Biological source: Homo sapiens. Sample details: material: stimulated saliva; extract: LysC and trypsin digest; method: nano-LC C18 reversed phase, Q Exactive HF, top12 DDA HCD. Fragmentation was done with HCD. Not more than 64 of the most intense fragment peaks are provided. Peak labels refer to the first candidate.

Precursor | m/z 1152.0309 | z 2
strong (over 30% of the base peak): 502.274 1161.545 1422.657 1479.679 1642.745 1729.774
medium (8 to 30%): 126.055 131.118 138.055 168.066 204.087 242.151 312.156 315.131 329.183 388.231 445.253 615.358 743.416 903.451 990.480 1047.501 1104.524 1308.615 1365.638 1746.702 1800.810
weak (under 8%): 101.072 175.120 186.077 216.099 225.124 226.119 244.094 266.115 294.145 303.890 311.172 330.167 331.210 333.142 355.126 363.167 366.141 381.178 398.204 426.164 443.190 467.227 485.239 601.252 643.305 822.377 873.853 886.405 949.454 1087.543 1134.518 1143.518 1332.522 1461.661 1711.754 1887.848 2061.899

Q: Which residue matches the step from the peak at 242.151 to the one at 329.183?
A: Measured gap 87.032 versus residue mass 87.032: a match to serine (S).

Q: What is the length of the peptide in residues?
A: Length: 25 residues.

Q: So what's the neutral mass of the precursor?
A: 2302.047 Da, which is the difference m/z − 1.00728 multiplied by 2.

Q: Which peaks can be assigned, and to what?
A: 331.210 = y3, 388.231 = y4, 445.253 = y5, 502.274 = y6, 615.358 = y7, 743.416 = y8, 903.451 = y9, 990.480 = y10, 1047.501 = y11, 1104.524 = y12, 1161.545 = y13, 1308.615 = y14, 1365.638 = y15, 1422.657 = y16, 1479.679 = y17, 1642.745 = y18, 1729.774 = y19, 1800.810 = y20, 1887.848 = y21, 2061.899 = y23, 242.151 = b2, 329.183 = b3, 1461.661 = y17-H2O, 1711.754 = y19-H2O, 225.124 = b2-NH3, 311.172 = b3-H2O, 312.156 = b3-NH3, 398.204 = b4-H2O, 485.239 = b5-H2O, 643.305 = b7-H2O, 1143.518 = parent-NH3²⁺, 216.099 = internal QS, 333.142 = internal SSSA, 101.072 = Q immonium

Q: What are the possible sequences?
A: LQSSSASYGGGFGGGSC(+57.02)QLGGGRGV, 99%